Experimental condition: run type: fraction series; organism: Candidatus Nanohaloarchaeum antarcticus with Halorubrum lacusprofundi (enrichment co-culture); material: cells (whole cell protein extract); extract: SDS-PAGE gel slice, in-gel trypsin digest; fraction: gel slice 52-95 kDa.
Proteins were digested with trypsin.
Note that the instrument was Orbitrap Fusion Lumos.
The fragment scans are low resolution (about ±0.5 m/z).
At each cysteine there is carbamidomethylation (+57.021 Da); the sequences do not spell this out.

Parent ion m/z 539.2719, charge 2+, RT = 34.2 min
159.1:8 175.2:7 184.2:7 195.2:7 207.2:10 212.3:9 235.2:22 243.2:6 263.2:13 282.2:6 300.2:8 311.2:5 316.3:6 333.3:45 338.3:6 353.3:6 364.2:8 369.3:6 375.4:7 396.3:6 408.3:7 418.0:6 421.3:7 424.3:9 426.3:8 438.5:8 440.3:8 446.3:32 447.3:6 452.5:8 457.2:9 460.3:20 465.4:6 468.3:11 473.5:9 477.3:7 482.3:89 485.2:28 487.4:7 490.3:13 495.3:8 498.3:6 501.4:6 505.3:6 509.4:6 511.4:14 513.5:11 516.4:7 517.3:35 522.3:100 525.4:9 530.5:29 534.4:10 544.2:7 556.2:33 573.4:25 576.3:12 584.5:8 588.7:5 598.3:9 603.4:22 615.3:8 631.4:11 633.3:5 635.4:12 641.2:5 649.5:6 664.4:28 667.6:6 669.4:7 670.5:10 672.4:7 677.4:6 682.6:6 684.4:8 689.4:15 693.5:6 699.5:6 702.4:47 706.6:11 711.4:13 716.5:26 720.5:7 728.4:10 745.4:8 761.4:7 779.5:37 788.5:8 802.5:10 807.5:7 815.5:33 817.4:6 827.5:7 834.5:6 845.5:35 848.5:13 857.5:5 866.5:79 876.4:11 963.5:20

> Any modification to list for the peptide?
None.

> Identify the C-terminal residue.
That is lysine (K).

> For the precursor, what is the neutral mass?
Computed: 1076.529 Da. Method: (m/z − 1.00728) × 2.

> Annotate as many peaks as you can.
y2 +WK (333.3), y3 +L (446.3), y4 +A (517.3), y5 +F (664.4), y6 +D (779.5), y7 +S (866.5), y8 +P (963.5), y8++ (482.3), b2 +NP (212.3), b7 (745.4), y2-NH3 (316.3), y6-H2O (761.4), b2-NH3 (195.2), b3-NH3 (282.2), b4-H2O (396.3), b5-NH3 (544.2), b6-NH3 (615.3), b7-NH3 (728.4), a2 (184.2), precursor-H2O++ (530.5), immonium W (159.1), y3 M+1 (447.3)

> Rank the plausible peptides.
NPSDFALWK, 99%

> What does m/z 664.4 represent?
m/z 664.4 = y5; the last 5 residues (FALWK), charge 1+.

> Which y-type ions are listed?
y2, y3, y4, y5, y6, y7 and y8.

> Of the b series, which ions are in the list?
b2 and b7.